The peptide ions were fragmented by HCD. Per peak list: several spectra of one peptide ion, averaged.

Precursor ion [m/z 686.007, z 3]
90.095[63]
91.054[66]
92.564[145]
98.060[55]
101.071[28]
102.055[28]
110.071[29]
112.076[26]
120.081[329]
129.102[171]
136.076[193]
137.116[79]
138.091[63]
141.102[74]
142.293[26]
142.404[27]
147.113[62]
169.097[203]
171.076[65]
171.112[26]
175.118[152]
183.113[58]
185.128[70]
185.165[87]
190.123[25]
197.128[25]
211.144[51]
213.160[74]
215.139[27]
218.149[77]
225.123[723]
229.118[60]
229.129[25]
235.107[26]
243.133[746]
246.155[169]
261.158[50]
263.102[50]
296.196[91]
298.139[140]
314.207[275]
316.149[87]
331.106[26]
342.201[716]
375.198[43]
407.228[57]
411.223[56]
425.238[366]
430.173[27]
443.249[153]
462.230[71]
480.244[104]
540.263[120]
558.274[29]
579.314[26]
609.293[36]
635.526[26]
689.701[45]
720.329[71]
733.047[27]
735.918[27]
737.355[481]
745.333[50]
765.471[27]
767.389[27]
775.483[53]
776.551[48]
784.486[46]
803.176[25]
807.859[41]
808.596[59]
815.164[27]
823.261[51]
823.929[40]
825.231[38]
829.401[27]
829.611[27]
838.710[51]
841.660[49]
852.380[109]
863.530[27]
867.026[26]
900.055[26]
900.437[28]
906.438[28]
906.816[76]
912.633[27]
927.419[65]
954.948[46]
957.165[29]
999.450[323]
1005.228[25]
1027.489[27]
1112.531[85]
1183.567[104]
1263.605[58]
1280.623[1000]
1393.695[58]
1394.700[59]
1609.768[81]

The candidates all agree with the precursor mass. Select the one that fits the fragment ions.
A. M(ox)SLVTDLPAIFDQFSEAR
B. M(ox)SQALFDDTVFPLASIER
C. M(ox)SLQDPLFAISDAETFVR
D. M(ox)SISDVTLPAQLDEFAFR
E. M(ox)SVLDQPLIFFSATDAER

It is A, M(ox)SLVTDLPAIFDQFSEAR.

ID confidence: 99%
Interpreted peaks:
175.12  y1
246.16  y2
375.20  y3
462.23  y4
609.29  y5
737.36  y6
852.38  y7
999.45  y8
1112.53  y9
1183.57  y10
1280.62  y11
1393.70  y12
1609.77  y14
229.13  y2-NH3
720.33  y6-NH3
1263.61  y11-NH3
171.08  b2-CH4SO
296.20  LVT-H2O internal
298.14  VTD-H2O internal
314.21  LVT internal
316.15  VTD internal
101.07  Q immonium
102.06  E immonium
120.08  F immonium
1394.70  y12 M+1